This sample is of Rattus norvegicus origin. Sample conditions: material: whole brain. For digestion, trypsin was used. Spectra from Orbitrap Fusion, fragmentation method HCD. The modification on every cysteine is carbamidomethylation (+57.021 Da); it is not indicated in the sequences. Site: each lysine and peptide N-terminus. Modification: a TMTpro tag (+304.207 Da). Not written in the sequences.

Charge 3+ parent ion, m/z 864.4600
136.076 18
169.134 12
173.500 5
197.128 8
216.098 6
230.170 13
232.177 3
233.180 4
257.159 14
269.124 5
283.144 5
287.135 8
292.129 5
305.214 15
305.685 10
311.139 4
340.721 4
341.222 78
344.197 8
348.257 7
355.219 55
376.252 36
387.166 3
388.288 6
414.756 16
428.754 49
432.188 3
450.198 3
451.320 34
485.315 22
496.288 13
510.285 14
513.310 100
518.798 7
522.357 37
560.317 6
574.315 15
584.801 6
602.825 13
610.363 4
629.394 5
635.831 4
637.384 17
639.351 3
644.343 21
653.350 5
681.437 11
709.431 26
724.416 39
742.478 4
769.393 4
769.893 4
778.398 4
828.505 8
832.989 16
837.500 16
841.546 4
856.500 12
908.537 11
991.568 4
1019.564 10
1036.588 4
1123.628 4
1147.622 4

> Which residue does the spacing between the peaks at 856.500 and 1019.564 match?
The gap amounts to 163.064; the matching residue is tyrosine (Y) at residue mass 163.063.

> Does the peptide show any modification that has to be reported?
No, there is none to report.

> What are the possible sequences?
  AHPVFYQGTYSQALSDAK (prob. 99%)

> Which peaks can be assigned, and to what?
136.08 = Y immonium; 169.13 = int. PV-CO; 197.13 = int. PV; 216.10 = int. SQ; 257.16 = b2++; 269.12 = int. QGT-H2O; 283.14 = int. FY-CO; 287.14 = int. QGT; 292.13 = int. YQ; 305.21 = tag ion; 305.69 = b3++; 311.14 = int. FY; 344.20 = int. PVF; 348.26 = a1; 355.22 = b4++; 376.25 = b1; 428.75 = b5++; 450.20 = int. YQGT; 451.32 = y1; 485.32 = a2; 510.29 = b6++; 513.31 = b2; 518.80 = y7++; 522.36 = y2; 574.32 = b7++; 602.83 = b8++; 610.36 = b3; 637.38 = y3; 644.34 = b9-H2O++; 653.35 = b9++; 681.44 = a4; 709.43 = b4; 724.42 = y4; 769.39 = b11-H2O++; 769.89 = b11-H2O++ iso1; 778.40 = b11++; 828.51 = a5; 837.50 = y5; 856.50 = b5; 908.54 = y6; 991.57 = a6; 1019.56 = b6; 1036.59 = y7; 1123.63 = y8; 1147.62 = b7

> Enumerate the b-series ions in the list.
b1, b2, b3, b4, b5, b6, b7, b8, b9 and b11.

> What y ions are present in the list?
y1, y2, y3, y4, y5, y6, y7 and y8.